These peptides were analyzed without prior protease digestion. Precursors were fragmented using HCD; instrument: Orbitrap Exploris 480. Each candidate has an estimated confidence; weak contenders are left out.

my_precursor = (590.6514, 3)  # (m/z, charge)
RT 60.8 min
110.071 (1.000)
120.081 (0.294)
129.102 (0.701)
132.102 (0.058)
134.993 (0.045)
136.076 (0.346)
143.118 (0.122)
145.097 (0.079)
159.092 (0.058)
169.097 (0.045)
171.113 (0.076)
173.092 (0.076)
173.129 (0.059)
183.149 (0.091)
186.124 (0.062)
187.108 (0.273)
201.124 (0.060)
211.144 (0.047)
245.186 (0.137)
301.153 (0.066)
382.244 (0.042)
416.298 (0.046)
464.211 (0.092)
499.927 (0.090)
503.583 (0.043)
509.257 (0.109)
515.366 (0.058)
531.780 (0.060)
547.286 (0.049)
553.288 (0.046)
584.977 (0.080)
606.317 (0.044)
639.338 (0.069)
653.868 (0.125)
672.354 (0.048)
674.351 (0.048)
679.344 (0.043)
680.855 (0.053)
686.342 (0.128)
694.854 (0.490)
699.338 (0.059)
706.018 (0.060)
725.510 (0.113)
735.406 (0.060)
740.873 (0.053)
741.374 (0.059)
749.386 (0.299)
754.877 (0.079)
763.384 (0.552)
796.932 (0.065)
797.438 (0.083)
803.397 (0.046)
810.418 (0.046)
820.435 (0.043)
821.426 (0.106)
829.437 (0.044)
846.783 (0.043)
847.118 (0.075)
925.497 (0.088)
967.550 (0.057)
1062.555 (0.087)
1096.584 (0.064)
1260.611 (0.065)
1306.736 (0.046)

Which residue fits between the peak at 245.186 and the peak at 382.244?
Gap: 137.058 | Match: histidine (H) | Residue mass: 137.059

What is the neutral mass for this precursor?
Evaluating 3 × (m/z − 1.00728) gives 1768.932 Da.

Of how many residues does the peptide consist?
It contains 15 residues.

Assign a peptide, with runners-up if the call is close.
KGDYPLEAVRMQHLI (99%)

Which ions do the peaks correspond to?
imm(H) (110.071); y1 (132.102); imm(Y) (136.076); internal AV-CO (143.118); b2-NH3 (169.097); internal AV (171.113); internal PL-CO (183.149); b2 (186.124); internal PL (211.144); y2 (245.186); b3 (301.153); y3 (382.244); b4 (464.211); prec-NH3^3 (584.977); y11^2 (653.868); b6 (674.351); b12-NH3^2 (686.342); b12^2 (694.854); y12^2 (735.406); b13-NH3^2 (754.877); b13^2 (763.384); y6 (797.438); b7 (803.397); y14^2 (821.426); y8 (967.550); y9 (1096.584); y11 (1306.736)

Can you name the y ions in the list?
y1, y2, y3, y6, y8, y9, y11, y12 and y14.